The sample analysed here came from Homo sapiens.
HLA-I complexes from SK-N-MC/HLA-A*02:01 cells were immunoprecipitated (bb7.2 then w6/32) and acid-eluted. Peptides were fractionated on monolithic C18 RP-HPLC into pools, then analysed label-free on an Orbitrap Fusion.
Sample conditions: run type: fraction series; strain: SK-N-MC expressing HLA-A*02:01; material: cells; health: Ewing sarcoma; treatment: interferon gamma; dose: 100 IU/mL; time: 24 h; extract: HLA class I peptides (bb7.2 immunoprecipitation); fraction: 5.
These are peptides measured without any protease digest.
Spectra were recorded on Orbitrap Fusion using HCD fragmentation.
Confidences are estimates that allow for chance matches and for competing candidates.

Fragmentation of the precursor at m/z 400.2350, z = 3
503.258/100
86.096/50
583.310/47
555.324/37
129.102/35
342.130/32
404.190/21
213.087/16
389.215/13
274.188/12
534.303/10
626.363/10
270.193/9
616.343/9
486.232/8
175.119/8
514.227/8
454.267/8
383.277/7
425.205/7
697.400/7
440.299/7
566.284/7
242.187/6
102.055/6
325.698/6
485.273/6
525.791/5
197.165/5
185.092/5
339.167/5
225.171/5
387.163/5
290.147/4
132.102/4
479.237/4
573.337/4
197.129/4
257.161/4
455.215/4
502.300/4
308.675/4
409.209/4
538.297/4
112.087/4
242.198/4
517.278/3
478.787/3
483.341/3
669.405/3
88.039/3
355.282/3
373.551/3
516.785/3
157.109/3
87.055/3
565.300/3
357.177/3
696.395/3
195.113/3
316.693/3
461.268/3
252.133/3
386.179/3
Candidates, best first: {"RLIGDAAKNQL": "99%"}
Mods: none; Organism: Homo sapiens; Observed mass: 1197.683 Da; Stretches of unproven order: R1-L2, K8-Q10
Explained peaks:
| m/z | ion |
|---|---|
| 86.096 | immonium L/I |
| 87.055 | immonium N |
| 88.039 | immonium D |
| 112.087 | immonium R-NH3 |
| 132.102 | y1+ |
| 242.198 | a2+ |
| 270.193 | b2+ |
| 355.282 | a3+ |
| 357.177 | y3-NH3+ |
| 383.277 | b3+ |
| 440.299 | b4+ |
| 461.268 | b9-H2O++ |
| 485.273 | y4-NH3+ |
| 502.300 | y4+ |
| 525.791 | b10-NH3++ |
| 534.303 | b10++ |
| 538.297 | b5-NH3+ |
| 555.324 | b5+ |
| 573.337 | y5+ |
| 626.363 | b6+ |
| 669.405 | a7+ |
| 697.400 | b7+ |
Probably co-isolated: KIPDEINDRV, 3+, precursor 400.22. Ions: b2+ 242.187, y2+ 274.188, y3+ 389.215, b4+ 454.267, y4+ 503.258, b5+ 583.310, y5+ 616.343, b6+ 696.395